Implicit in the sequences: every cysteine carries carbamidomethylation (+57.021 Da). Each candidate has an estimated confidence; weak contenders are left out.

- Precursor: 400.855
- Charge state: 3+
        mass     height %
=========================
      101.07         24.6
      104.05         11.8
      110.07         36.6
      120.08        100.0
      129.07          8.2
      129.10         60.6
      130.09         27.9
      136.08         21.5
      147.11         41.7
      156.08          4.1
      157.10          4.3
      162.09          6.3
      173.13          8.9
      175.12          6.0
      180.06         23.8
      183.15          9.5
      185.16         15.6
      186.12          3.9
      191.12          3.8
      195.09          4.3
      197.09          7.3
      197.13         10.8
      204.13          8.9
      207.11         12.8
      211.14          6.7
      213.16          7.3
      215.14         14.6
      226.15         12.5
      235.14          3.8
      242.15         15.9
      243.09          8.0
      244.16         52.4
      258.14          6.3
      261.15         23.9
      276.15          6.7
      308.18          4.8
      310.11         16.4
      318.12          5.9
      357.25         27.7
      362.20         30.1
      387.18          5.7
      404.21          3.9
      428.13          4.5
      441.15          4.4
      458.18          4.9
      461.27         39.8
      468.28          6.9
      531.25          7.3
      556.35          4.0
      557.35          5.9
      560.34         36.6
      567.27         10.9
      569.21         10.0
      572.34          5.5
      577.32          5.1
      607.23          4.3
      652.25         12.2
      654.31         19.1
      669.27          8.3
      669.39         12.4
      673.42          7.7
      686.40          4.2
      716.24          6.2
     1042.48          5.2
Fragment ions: immonium Q = 101.07 | immonium M = 104.05 | immonium H = 110.07 | y(1)-H2O+ = 129.10 | y(1)-NH3+ = 130.09 | y(1)+ = 147.11 | y(2)-H2O+ = 226.15 | y(2)+ = 244.16 | b(3)+ = 310.11 | y(3)+ = 357.25 | b(4)+ = 441.15 | y(4)-NH3+ = 468.28 | b(5)+ = 569.21 | b(6)-CH4SO+ = 652.25 | b(6)+ = 716.24
Candidate peptides: {"DGHMQM[Oxidation]QIPK": 0.98}
Monoisotopic mass: 1199.5427 Da
Share of listed intensity explained: 37%
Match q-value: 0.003
Observed mass: 1199.543 Da
Residues whose order the peaks leave open: D1-H3

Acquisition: The proteins underwent trypsin digestion. The data come from Q Exactive. The software merged each recognised isotope cluster into one peak at charge 1.